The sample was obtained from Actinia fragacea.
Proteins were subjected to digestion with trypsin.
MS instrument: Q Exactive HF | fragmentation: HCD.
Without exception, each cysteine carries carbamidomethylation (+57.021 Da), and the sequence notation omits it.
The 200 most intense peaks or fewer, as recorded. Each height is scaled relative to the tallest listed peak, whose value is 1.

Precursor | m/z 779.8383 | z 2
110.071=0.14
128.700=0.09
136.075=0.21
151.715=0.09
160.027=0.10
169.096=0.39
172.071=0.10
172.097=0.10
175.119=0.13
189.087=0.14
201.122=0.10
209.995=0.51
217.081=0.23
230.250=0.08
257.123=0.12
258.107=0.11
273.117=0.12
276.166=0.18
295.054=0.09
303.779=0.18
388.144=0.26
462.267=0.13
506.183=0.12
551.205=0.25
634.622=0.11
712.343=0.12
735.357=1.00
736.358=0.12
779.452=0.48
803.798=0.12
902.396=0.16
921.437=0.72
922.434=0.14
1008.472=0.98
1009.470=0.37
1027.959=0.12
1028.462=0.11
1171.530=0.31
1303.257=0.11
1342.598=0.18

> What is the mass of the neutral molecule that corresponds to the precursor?
Subtract 1.00728 from the m/z and multiply the result by 2: 1557.662 Da.

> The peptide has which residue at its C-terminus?
The residue is arginine (R).

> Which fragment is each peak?
imm Y (136.075), int(GN) (172.071), y1 (175.119), a2 (189.087), int(VT) (201.122), b2 (217.081), int(TGN) (273.117), y2 (276.166), b4 (388.144), y4 (462.267), b5 (551.205), y7 (735.357), y7 M+1 (736.358), y8 (921.437), y8 M+1 (922.434), y9 (1008.472), y9 M+1 (1009.470), y10 (1171.530), y12 (1342.598)

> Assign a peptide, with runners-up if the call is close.
DTGNYSWGSESVTR - 0.99

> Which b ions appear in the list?
b2, b4 and b5.